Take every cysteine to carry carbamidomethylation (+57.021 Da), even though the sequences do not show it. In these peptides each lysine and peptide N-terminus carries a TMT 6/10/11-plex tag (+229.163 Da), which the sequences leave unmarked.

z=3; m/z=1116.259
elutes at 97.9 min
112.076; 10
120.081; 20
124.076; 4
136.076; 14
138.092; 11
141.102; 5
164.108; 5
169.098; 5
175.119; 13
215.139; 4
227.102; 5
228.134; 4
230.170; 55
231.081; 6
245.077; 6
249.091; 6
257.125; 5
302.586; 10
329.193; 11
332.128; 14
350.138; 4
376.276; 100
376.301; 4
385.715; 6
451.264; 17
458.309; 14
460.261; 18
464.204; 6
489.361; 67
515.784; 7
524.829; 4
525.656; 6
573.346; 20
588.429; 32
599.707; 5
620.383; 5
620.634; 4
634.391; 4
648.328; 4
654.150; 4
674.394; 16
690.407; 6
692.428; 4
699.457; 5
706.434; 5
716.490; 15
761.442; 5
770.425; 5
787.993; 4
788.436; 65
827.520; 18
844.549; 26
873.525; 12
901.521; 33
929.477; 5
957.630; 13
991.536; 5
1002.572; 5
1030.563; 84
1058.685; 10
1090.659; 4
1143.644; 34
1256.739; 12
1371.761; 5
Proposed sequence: TELTNIELLDDFDEYTM[+15.9949]TIQQVIK (high)
Formula: C143[13C]8H242N30[15N]2O50S
Calculated mass: 3345.7307 Da
Matched intensity: 78%
Backbone bonds with an ion: 16 of 23
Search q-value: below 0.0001
Protein: Complement C3 (C3, P01027)
Position in protein: 1547-1570
Taxon: Mus musculus
Observed mass: 3345.755 Da
Stretches of unproven order: T1-E2, D11-M17
Peak assignments: 376.28 is y1, 1030.56 is b7, 489.36 is y2, 788.44 is b5, 230.17 is intact tag, 1143.64 is b8, 901.52 is b6, 588.43 is y3, 844.55 is y5, 573.35 is b3, 120.08 is immonium F, 460.26 is b2, 827.52 is y5-NH3, 674.39 is b4, 716.49 is y4, 136.08 is immonium Y, 332.13 is internal TM[+15.9949]T-H2O, 957.63 is y6, 873.53 is a6, 1256.74 is b9, 1058.69 is y7, 249.09 is internal TM[+15.9949], 231.08 is internal TM[+15.9949]-H2O, 245.08 is internal DE, 1371.76 is b10, 257.13 is internal QQ, 699.46 is y4-NH3, 770.43 is b5-H2O, 1002.57 is a7, 215.14 is internal LT, 228.13 is internal NI, 350.14 is internal TM[+15.9949]T

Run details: Taxon: Mus musculus. Conditions of this sample: material: skeletal muscle. The digestion used trypsin. Measurements were performed with Q Exactive HF as the instrument.